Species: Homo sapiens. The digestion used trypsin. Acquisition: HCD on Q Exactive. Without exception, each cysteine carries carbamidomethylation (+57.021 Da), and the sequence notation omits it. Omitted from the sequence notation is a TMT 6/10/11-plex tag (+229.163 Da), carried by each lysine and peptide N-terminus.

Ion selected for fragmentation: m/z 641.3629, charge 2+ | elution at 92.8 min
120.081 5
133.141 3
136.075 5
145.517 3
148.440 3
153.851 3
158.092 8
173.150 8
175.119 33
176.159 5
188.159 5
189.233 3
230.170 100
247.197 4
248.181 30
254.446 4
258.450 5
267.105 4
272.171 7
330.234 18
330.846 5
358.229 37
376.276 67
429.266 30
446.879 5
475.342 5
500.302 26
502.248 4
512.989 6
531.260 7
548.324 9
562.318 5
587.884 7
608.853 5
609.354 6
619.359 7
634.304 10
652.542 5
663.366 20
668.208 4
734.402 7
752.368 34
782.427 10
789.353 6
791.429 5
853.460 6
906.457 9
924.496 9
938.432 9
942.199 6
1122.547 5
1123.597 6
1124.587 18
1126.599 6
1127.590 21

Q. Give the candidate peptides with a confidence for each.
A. {"QAAYAGDK": 0.99}

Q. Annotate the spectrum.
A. 230.170 (whole tag); 376.276 (y1); 358.229 (b1); 429.266 (b2); 500.302 (b3); 663.366 (b4); 330.234 (a1); 782.427 (y5); 906.457 (b7); 924.496 (y7); 548.324 (y3); 619.359 (y4); 734.402 (b5); 853.460 (y6); 791.429 (b6); 136.075 (Imm-Y)